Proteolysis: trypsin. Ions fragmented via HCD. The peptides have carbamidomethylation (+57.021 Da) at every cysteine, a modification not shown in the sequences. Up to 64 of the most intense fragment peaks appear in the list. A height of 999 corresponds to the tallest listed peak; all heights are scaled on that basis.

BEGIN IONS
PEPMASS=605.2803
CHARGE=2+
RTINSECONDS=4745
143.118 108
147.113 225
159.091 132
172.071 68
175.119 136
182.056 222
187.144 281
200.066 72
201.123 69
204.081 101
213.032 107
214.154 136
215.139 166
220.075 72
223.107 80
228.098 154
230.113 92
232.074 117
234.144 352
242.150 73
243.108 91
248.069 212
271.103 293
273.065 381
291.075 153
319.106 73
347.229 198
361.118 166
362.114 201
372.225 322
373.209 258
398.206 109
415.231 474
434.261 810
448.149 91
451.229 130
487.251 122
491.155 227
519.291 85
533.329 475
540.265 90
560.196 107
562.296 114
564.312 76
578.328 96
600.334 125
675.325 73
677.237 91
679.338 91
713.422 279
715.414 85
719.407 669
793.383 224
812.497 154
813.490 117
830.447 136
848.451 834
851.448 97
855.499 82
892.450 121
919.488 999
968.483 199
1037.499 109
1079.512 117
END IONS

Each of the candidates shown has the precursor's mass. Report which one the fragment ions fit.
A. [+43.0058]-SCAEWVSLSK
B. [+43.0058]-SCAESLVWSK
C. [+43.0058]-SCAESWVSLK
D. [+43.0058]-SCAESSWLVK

A - [+43.0058]-SCAEWVSLSK.

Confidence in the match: confident
Peaks accounted for: 147.113 y1, 159.091 imm W, 201.123 internal SL, 204.081 internal CA-CO, 232.074 internal CA, 234.144 y2, 273.065 b2-H2O, 291.075 b2, 347.229 y3, 361.118 internal CAE, 362.114 b3, 434.261 y4, 491.155 b4, 533.329 y5, 540.265 y9++, 677.237 b5, 719.407 y6, 830.447 y7-H2O, 848.451 y7, 919.488 y8, 1079.512 y9